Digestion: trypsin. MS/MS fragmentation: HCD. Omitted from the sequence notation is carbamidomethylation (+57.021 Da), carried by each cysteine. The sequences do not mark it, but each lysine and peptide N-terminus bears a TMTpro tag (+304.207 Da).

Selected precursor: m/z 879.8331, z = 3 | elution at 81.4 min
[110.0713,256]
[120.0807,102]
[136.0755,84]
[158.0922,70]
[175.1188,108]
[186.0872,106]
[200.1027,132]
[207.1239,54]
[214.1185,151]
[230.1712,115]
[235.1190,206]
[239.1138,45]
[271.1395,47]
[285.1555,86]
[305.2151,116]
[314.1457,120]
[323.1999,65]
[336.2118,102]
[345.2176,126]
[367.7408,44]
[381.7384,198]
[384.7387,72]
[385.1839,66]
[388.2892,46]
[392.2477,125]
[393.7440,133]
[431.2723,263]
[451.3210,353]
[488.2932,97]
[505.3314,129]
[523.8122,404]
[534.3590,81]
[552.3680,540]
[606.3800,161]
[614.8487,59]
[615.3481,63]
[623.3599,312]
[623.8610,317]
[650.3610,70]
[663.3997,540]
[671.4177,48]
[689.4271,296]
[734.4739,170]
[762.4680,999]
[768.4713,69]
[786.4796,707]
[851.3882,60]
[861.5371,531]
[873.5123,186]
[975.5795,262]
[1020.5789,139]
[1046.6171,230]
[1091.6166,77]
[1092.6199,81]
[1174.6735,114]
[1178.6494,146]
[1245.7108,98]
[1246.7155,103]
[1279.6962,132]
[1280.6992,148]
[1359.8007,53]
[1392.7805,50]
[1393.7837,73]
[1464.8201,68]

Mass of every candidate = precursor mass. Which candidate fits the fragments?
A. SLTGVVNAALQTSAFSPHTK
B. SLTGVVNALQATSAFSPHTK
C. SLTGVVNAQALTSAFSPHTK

Candidate C. b and y ions matched: 19 for A, 19 for B and 22 for C.

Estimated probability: 99%
Ion assignments:
mz,ion
451.3210,y1+ +K
552.3680,y2+ +T
689.4271,y3+ +H
345.2176,y3++
786.4796,y4+ +P
393.7440,y4++
873.5123,y5+ +S
1020.5789,y6+ +F
1091.6166,y7+ +A
1178.6494,y8+ +S
1279.6962,y9+ +T
1392.7805,y10+ +L
392.2477,b1+ +S
505.3314,b2+ +L
606.3800,b3+ +T
663.3997,b4+ +G
762.4680,b5+ +V
861.5371,b6+ +V
975.5795,b7+ +N
1046.6171,b8+ +A
1174.6735,b9+ +Q
1245.7108,b10+ +A
534.3590,y2-H2O+
671.4177,y3-H2O+
336.2118,y3-H2O++
768.4713,y4-H2O+
384.7387,y4-H2O++
734.4739,a5+
158.0922,internal NA-CO
186.0872,internal NA
200.1027,internal AQ
207.1239,internal PH-CO
214.1185,internal VN
235.1190,internal PH
239.1138,internal HT
271.1395,internal AQA
285.1555,internal VNA
314.1457,internal NAQ
385.1839,internal NAQA
110.0713,imm(H)
120.0807,imm(F)
305.2151,whole tag
1092.6199,y7+ 13C
1246.7155,b10+ 13C
1280.6992,y9+ 13C
1393.7837,y10+ 13C